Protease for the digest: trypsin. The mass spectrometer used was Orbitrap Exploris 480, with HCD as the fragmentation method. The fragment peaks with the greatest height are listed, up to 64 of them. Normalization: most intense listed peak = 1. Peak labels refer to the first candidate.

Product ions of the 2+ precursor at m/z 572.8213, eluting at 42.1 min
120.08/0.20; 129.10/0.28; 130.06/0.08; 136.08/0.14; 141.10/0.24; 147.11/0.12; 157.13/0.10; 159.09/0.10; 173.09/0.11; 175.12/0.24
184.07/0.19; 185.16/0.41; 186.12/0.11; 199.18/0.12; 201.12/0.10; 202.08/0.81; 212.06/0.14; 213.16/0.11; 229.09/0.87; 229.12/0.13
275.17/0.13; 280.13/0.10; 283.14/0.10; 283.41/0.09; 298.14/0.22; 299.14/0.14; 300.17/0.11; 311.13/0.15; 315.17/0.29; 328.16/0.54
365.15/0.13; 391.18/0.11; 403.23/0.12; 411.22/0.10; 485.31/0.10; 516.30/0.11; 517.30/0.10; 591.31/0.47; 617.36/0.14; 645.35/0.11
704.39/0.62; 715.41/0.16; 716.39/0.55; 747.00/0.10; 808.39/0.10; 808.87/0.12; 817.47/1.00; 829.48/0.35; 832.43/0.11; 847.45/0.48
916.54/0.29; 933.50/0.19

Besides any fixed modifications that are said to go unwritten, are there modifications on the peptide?
No, none to report.

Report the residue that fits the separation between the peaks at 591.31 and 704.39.
The spacing comes out at 113.08. That corresponds to leucine or isoleucine (L/I), residue mass 113.08.

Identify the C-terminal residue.
Arginine, R.

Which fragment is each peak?
y1 175.12; y5 591.31; y6 704.39; y7 817.47; y8 916.54; b2 229.09; b3 328.16; b2-NH3 212.06; b3-NH3 311.13; a3 300.17

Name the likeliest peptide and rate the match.
NNVLLSLSER
Confidence: 99%
Other contenders: none close

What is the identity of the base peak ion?
What appears at m/z 817.47 is y7, namely the last 7 residues (LLSLSER), charge 1+.

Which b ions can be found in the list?
b2 and b3.

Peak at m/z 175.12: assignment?
The peak at m/z 175.12 is the ion y1, which here means the last residue (R), charge 1+.